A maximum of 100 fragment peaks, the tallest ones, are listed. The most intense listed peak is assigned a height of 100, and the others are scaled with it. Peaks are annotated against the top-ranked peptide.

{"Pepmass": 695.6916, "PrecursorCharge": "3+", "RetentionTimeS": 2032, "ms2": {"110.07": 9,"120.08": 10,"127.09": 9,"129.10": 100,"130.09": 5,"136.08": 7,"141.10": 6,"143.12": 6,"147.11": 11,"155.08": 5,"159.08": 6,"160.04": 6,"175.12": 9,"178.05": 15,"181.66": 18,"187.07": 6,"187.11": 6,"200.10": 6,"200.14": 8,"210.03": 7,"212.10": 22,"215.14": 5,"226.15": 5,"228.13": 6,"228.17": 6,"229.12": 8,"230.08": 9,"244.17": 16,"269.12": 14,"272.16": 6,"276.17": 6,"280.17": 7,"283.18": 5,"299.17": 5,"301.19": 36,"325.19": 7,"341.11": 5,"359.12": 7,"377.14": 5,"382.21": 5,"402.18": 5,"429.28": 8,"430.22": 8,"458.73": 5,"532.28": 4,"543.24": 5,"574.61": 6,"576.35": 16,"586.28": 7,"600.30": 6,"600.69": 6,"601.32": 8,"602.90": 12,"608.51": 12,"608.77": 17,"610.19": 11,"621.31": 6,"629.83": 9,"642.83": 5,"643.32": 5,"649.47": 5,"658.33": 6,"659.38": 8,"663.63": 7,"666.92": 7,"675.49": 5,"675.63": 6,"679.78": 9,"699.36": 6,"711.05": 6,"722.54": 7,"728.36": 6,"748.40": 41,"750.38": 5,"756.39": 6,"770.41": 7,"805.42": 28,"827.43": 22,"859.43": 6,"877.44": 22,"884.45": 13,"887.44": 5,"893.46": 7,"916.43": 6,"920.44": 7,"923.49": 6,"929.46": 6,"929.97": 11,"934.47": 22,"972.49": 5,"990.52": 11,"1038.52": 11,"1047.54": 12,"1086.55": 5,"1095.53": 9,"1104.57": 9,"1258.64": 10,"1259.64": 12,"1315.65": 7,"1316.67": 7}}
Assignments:
120.08: imm(F)
129.10: y1-H2O
130.09: y1-NH3
147.11: y1
200.10: int. AAG
226.15: y2-H2O
228.17: b2
244.17: y2
269.12: int. GPN
280.17: y5-NH3++
283.18: y3-H2O
301.19: y3
325.19: int. PNL
382.21: b4-H2O
429.28: y4
430.22: y8-H2O++
576.35: y5
601.32: y11++
621.31: y12-NH3++
629.83: y12++
748.40: y7
756.39: b7
827.43: b8
859.43: y8-H2O
877.44: y8
884.45: b9
920.44: y18-H2O++
929.46: y18++
929.97: y18++ isotope
990.52: y9
1086.55: y10-H2O
1104.57: y10
1258.64: y12
1259.64: y12 isotope
Proposed peptide: VKGDLD[Carbamidomethyl]AAGPNLEGDFKGPK (0.45); alternatively VKGD[Carbamidomethyl]LDAAGPNLEGDFKGPK (0.20)
Localization is not certain.

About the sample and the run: Material from Mus musculus was analysed. Sample details: material: keratinocytes; genotype: Cre-inducible TurboID-MAP3K1 transgenic. The protease here was trypsin. The instrument was Orbitrap Eclipse, and the fragmentation method was HCD.